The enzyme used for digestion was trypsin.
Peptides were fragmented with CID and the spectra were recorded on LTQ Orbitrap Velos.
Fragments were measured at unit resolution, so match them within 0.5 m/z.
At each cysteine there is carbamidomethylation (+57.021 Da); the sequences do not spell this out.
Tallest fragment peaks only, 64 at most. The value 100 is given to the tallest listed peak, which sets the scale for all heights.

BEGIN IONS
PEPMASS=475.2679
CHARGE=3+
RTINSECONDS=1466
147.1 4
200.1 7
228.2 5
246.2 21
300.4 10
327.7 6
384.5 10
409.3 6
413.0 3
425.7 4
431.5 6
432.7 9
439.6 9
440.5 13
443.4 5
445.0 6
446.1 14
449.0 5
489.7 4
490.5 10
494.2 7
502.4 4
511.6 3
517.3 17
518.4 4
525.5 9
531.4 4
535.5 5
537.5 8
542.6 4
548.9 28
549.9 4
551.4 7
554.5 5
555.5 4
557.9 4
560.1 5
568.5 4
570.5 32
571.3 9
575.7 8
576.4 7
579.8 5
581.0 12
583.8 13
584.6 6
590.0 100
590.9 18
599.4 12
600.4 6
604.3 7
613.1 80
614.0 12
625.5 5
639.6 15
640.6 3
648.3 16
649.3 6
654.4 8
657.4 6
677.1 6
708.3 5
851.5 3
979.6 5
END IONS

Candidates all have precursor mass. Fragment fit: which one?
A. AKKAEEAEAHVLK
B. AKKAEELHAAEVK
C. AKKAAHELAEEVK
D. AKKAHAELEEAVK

B, AKKAEELHAAEVK. In terms of matched b and y ions, the counts are 9 for A, 17 for B, 12 for C and 15 for D.

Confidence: 99%
Peak labels: [(147.1, "y1"), (228.2, "y2-H2O"), (246.2, "y2"), (327.7, "y6^2"), (384.5, "y7^2"), (449.0, "y8^2"), (517.3, "y5"), (518.4, "y5+i"), (525.5, "b10^2"), (548.9, "y10^2"), (581.0, "b11-H2O^2"), (590.0, "b11^2"), (613.1, "y11^2"), (639.6, "b12^2"), (654.4, "y6"), (657.4, "b6"), (677.1, "y12^2")]